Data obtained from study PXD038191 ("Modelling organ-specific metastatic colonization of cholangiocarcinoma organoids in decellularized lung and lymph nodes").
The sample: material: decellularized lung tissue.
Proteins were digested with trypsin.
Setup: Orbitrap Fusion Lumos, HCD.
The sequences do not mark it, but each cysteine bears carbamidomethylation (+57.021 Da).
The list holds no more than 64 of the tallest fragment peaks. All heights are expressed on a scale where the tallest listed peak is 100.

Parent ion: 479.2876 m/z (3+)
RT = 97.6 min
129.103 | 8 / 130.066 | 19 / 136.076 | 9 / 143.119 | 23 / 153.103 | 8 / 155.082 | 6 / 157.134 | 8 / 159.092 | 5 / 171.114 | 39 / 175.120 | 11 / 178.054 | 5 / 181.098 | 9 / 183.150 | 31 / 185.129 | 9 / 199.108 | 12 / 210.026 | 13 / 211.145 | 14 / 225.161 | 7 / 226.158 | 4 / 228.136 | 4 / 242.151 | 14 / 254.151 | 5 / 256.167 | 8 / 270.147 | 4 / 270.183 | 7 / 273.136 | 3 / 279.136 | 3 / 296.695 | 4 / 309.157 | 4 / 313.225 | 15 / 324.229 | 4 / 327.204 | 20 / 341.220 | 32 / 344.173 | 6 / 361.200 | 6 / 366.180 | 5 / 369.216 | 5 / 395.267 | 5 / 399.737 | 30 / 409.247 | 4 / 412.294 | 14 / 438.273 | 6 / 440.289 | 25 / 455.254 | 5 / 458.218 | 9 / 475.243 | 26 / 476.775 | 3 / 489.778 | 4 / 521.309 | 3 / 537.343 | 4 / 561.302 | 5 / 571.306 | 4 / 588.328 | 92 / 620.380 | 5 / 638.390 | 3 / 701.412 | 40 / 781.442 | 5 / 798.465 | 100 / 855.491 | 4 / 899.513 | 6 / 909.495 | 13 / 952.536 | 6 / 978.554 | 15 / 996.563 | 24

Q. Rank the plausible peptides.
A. VAIGVPTPIINWR
Confidence: 99%

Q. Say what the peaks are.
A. {"143.12": "a2", "153.10": "b2-H2O", "157.13": "internal-AI-CO", "159.09": "imm(W)", "171.11": "b2", "175.12": "y1", "181.10": "internal-PT-H2O", "183.15": "internal-PI-CO", "185.13": "internal-AI", "199.11": "internal-PT", "211.15": "internal-PI", "228.14": "internal-IN", "242.15": "internal-AIG", "254.15": "internal-GVP", "270.18": "internal-IGV", "313.23": "a4", "324.23": "internal-PII", "341.22": "b4", "344.17": "y2-NH3", "361.20": "y2", "399.74": "y6^2+", "409.25": "internal-PTPI", "412.29": "a5", "438.27": "internal-PIIN", "440.29": "b5", "458.22": "y3-NH3", "475.24": "y3", "489.78": "y8-H2O^2+", "537.34": "b6", "571.31": "y4-NH3", "588.33": "y4", "620.38": "b7-H2O", "638.39": "b7", "701.41": "y5", "781.44": "y6-NH3", "798.47": "y6", "899.51": "y7", "978.55": "y8-H2O", "996.56": "y8"}

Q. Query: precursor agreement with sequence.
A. The calculated m/z equals 479.2855; accordingly, the error equals +4.3 ppm.

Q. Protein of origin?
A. Basement membrane-specific heparan sulfate proteoglycan core protein (HSPG2, P98160), residues 429 to 441.

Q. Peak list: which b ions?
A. b2, b4, b5, b6 and b7.